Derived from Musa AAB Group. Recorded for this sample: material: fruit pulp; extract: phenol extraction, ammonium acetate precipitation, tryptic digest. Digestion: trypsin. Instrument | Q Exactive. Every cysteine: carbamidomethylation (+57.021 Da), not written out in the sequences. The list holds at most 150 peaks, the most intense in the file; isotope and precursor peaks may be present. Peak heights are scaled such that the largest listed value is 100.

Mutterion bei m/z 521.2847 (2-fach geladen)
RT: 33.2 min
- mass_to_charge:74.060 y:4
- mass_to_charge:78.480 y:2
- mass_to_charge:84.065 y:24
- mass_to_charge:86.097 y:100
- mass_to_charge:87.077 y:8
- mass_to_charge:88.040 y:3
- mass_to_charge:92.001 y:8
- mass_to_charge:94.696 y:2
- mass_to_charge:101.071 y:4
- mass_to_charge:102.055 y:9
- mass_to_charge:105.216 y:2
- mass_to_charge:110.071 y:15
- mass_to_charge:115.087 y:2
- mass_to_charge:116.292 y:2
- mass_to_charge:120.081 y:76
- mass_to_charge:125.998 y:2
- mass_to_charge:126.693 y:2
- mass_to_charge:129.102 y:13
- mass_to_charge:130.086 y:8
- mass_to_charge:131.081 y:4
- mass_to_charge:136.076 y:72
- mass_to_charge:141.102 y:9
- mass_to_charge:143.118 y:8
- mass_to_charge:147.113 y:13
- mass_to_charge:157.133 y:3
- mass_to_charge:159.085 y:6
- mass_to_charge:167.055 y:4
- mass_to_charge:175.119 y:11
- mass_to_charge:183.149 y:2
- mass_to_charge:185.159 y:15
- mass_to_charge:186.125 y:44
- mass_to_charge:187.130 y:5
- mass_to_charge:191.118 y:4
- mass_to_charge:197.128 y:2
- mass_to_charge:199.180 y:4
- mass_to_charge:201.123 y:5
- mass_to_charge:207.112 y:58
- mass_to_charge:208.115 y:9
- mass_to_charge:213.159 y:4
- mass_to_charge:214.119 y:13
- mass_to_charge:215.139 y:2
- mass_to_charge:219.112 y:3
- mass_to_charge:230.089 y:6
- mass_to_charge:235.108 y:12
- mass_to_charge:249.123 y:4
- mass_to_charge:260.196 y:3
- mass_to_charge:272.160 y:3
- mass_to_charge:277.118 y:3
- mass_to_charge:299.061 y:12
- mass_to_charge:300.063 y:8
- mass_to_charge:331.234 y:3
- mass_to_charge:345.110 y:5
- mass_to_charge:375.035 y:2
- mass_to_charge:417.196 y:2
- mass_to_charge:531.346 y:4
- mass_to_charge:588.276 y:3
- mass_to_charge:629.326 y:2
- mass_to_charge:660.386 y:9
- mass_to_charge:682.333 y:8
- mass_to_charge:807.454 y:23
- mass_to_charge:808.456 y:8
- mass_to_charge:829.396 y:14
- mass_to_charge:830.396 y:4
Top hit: AYFESLALK - 99%
PTMs: none | Intensity explained: 60% | Bonds covered: 6 of 8 | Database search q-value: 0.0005 | Precursor neutral mass: 1040.555 Da | Residues whose order the peaks leave open: A1-Y2, S5-L6
Peak assignments: {"86.10": "immonium L/I", "102.06": "immonium E", "120.08": "immonium F", "129.10": "y1-H2O", "130.09": "y1-NH3", "136.08": "immonium Y", "147.11": "y1", "201.12": "int(SL)", "207.11": "a2", "208.12": "a2 13C", "235.11": "b2", "249.12": "int(FE-CO)", "260.20": "y2", "272.16": "int(SLA)", "277.12": "int(FE)", "331.23": "y3", "531.35": "y5", "660.39": "y6", "807.45": "y7", "808.46": "y7 13C"}